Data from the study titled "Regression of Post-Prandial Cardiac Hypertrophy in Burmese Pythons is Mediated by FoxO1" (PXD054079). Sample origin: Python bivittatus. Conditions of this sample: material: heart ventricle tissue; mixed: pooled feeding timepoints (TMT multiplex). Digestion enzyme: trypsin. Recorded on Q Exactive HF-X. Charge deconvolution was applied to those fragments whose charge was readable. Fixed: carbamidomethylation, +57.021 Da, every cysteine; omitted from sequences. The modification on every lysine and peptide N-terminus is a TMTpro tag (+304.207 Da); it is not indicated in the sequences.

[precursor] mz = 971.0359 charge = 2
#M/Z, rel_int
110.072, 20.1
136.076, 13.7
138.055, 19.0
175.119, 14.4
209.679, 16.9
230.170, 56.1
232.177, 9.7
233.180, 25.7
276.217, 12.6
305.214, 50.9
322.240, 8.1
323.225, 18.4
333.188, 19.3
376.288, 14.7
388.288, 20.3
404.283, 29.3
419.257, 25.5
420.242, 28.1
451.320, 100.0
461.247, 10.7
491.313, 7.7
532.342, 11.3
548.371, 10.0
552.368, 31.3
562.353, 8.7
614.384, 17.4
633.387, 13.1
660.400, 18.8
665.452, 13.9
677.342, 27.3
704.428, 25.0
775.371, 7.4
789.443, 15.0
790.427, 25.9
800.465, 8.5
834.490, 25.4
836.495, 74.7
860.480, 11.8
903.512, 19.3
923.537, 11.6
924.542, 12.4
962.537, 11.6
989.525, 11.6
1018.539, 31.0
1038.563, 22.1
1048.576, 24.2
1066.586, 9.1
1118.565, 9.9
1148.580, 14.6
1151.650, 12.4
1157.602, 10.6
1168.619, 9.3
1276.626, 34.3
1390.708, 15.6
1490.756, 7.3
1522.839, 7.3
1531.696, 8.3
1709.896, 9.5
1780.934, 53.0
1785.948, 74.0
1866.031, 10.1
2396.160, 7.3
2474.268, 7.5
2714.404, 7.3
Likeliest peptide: DQELLDEEITK
Est. probability: 0.99
Modifications: only the fixed ones
Elemental formula: C72[13C]14H143N15[15N]4O30
Calculated mass: 1940.0599 Da
Error: -1.4 ppm
Cleavages seen: 8 of 10
Protein: p53 and DNA damage-regulated protein 1 (PDRG1, A0A9F2RD24)
Position in protein: 74-84
Species: Python bivittatus
Precursor neutral mass: 1940.057 Da
Order taken from the database: Q2-E3
Peak assignments:
305.21 → cleaved tag
420.24 → b1
451.32 → y1
552.37 → y2
665.45 → y3
677.34 → b3
790.43 → b4
903.51 → b5
923.54 → y5
924.54 → y5 iso1
1018.54 → b6
1038.56 → y6
1151.65 → y7
1276.63 → b8
1490.76 → b10